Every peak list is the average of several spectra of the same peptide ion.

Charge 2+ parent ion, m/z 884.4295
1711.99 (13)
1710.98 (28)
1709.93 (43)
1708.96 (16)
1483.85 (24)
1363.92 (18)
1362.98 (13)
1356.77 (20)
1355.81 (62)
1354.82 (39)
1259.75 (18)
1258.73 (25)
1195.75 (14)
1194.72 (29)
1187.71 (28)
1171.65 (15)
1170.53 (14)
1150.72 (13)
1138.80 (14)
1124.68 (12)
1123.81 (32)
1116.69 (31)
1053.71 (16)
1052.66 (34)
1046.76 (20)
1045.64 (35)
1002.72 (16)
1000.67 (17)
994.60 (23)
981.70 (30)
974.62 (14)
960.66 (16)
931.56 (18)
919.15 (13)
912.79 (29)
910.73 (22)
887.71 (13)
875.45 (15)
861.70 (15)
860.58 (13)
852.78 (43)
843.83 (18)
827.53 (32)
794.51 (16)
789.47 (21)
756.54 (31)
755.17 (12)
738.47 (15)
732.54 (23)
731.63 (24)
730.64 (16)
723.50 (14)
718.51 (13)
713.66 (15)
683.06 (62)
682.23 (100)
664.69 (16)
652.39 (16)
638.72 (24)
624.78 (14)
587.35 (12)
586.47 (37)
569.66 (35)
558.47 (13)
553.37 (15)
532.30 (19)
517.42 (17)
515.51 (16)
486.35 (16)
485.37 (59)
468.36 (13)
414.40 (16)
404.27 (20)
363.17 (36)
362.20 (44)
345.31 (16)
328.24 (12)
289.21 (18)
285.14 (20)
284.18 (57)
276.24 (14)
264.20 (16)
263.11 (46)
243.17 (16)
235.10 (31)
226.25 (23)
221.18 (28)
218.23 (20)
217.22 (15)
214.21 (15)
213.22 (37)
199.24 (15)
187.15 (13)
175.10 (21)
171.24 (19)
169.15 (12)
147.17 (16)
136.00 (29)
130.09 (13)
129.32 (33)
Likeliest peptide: GAM[+15.9949]SFAAAAM[+15.9949]AGLTPVGGR
Est. probability: 99%
Formula: C74H122N22O24S2
Explained intensity: 24%
Residues whose order the peaks leave open: G1-A2, S4-F5, G12-L13, P15-V16
Interpreted peaks:
* 175.10 = y1
* 289.21 = y3
* 485.37 = y5
* 586.47 = y6
* 756.54 = y8
* 827.53 = y9
* 414.40 = y9++
* 974.62 = y10
* 1045.64 = y11
* 1116.69 = y12
* 1187.71 = y13
* 1258.73 = y14
* 129.32 = b2
* 276.24 = b3
* 652.39 = b7
* 723.50 = b8
* 794.51 = b9
* 468.36 = y5-NH3
* 553.37 = a6
* 875.45 = precursor-H2O++
* 486.35 = y5 M+1
* 587.35 = y6 M+1
* 1046.76 = y11 M+1
* 1259.75 = y14 M+1

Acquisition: Sample organism: Zea mays. Fragmentation was done with HCD. MS2 resolution: low (0.5 m/z tolerance).